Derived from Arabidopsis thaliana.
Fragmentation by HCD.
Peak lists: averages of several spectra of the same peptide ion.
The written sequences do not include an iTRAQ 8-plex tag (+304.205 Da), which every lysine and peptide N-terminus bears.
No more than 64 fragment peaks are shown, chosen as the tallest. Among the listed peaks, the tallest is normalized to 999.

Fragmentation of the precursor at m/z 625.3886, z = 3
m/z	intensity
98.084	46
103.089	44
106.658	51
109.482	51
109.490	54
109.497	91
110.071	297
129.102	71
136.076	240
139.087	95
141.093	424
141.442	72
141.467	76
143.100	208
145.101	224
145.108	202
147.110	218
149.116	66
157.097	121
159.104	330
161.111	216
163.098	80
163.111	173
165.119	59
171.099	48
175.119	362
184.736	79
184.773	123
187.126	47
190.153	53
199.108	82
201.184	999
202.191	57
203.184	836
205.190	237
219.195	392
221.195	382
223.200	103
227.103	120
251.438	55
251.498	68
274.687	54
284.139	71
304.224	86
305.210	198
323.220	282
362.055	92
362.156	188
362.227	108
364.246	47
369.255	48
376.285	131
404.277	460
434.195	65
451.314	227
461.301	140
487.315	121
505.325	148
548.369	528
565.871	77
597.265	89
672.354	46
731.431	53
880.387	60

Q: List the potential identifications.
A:
1) VTPEYKPK, probability 0.99

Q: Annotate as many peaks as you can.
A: y2 at 548.369, b1 at 404.277, immonium Y at 136.076, y1 at 451.314, whole tag at 305.210, b2 at 505.325, a1 at 376.285, b2-H2O at 487.315, y2++ at 274.687

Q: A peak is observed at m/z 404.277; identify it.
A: It is b1 at m/z 404.277: the first residue (V), charge 1+.